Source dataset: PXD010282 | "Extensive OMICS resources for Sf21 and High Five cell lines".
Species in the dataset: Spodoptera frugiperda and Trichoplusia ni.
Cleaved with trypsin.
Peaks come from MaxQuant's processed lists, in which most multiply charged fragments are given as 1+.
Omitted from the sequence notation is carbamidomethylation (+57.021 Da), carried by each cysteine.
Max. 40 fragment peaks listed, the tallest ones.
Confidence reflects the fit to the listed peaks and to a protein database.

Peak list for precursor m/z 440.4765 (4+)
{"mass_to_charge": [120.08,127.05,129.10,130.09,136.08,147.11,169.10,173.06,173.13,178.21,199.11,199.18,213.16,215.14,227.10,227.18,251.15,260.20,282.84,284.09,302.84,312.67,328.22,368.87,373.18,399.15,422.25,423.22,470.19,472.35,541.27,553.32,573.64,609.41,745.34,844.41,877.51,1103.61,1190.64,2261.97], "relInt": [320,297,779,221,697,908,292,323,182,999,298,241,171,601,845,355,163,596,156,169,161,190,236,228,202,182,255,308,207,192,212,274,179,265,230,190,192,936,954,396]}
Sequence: GDEPAVSPEMHHLVIK, 0.99
Share of listed intensity explained: 42%; Bonds covered: 10 of 15; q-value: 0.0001; Protein match: Probable ATP-dependent RNA helicase spindle-E (LOC113498636, A0A7E5W1P0); Precursor neutral mass: 1757.877 Da; Order not shown by the fragments: G1-D2, E3-P4, P8-E9, M10-H11, L13-V14
Fragment assignments: {"129.10": "y1-18", "130.09": "y1-17", "147.11": "y1", "173.06": "b2", "260.20": "y2", "284.09": "b3-18", "399.15": "b4", "470.19": "b5", "472.35": "y4", "609.41": "y5", "745.34": "int PEMHHL", "877.51": "y7", "1103.61": "y9", "1190.64": "y10"}